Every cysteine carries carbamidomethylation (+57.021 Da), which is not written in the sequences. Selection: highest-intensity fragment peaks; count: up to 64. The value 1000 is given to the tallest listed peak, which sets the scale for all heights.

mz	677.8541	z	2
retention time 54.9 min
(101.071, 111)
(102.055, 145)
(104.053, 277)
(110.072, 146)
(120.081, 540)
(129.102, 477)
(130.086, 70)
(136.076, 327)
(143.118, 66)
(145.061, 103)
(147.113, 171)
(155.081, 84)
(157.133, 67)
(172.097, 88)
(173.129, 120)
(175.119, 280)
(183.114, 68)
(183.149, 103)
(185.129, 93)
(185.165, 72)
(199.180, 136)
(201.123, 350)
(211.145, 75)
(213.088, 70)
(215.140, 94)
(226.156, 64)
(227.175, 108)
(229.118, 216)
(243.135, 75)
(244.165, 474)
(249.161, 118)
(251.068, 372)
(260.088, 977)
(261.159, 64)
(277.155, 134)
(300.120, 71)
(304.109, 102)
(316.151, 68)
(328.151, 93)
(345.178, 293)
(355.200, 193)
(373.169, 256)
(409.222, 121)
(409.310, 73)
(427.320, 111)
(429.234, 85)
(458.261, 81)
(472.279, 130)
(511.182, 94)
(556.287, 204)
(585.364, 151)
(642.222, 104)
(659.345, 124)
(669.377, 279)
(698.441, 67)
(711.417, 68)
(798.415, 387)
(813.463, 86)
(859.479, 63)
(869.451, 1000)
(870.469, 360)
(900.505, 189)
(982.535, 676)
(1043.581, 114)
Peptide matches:
1. SGDILAELFSFR (high)
Modified residues: none; Chemical formula: C62H95N15O19; Error: +0.6 ppm; Bond coverage: 9 of 11; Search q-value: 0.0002; Measured neutral mass: 1353.694 Da
Peak identities: y_1 = 175.119, y_3 = 409.222, y_4 = 556.287, y_5 = 669.377, y_6 = 798.415, y_7 = 869.451, y_8 = 982.535, b_2 = 145.061, b_3 = 260.088, b_4 = 373.169, a_4 = 345.178, E immonium = 102.055, F immonium = 120.081

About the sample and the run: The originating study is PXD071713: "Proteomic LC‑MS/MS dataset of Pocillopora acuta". Taxon: Pocillopora acuta. Digestion was done with trypsin. Instrument: Q Exactive HF, HCD.